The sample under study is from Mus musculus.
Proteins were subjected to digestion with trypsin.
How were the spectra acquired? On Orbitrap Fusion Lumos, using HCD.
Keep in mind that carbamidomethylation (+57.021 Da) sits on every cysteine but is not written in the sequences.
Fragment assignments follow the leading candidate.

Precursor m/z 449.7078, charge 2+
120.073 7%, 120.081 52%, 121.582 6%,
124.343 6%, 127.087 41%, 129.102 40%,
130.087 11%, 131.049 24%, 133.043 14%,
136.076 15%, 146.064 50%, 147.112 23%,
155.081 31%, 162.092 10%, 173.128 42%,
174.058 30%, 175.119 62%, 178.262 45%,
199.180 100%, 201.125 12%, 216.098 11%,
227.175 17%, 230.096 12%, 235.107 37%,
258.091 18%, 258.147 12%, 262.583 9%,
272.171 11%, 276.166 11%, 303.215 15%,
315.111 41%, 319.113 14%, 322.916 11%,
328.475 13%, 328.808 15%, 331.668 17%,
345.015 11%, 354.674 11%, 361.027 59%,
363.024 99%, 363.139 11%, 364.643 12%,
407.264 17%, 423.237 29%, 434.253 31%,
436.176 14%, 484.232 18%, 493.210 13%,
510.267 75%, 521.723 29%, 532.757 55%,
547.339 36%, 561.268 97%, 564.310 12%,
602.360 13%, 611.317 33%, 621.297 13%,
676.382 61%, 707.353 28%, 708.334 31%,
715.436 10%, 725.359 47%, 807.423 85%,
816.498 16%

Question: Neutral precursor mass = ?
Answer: 897.401 Da, obtained as 2 × (m/z − 1.00728).

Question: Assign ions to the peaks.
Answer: y1+ at 175.119, y2+ at 276.166, y3+ at 423.237, y4+ at 510.267, y5+ at 611.317, y6+ at 725.359, b1+ at 174.058, y6-H2O+ at 707.353, y6-NH3+ at 708.334, y6-NH3++ at 354.674, a1+ at 146.064, immonium F at 120.081

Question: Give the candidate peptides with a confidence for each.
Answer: (ac)-MNTSFTR
Assignment confidence: 0.99
Could also be: nothing close
Probably mixed in: LLGPCMEIMKR (3+, m/z 449.90): b2+ at 227.175, y2+ at 303.215, y3+ at 434.253, y4+ at 547.339, y5+ at 676.382, y6+ at 807.423